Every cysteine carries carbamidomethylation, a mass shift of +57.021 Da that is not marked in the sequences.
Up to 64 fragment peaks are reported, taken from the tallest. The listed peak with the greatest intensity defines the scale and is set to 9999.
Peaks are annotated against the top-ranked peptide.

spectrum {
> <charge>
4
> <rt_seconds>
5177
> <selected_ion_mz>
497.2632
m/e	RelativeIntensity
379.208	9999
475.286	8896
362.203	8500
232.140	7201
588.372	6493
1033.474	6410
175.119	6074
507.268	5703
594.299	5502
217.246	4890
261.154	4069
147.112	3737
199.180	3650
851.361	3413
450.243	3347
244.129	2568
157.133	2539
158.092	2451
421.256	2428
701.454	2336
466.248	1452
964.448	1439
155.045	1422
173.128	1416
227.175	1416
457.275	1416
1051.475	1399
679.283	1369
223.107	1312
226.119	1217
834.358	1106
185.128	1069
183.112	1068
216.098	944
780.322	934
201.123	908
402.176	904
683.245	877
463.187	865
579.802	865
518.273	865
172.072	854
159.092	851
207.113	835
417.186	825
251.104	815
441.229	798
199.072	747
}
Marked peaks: 147.11 (y1 +K) | 261.15 (y2 +N) | 362.20 (y3 +T) | 475.29 (y4 +L) | 588.37 (y5 +L) | 701.45 (y6 +L) | 402.18 (b3 +YTH) | 679.28 (b5 +YN) | 780.32 (b6 +T) | 851.36 (b7 +A) | 964.45 (b8 +L) | 1051.48 (b9 +S) | 244.13 (y2-NH3) | 457.28 (y4-H2O) | 417.19 (b7-H2O^2+) | 1033.47 (b9-H2O) | 157.13 (int(AL-CO)) | 173.13 (int(LS-CO)) | 183.11 (int(LS-H2O)) | 185.13 (int(AL)) | 199.18 (int(LL-CO)) | 201.12 (int(LS)) | 216.10 (int(NT)) | 223.11 (int(SY-CO)) | 227.18 (int(LL)) | 251.10 (int(SY))
Potential peptides:
  YTHYNTALSYALLLTNK [99%]
PTMs: none
Calculated monoisotopic mass: 1985.0258 Da
Share of listed intensity explained: 54%
Bonds covered: 12 of 16

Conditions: organism=Streptococcus mutans serotype C. Conditions of this sample: material: cytoplasmic membrane; medium: Terleckyj defined medium; genotype: srtA deletion. Proteolysis: trypsin. The measurements were made on Q Exactive HF.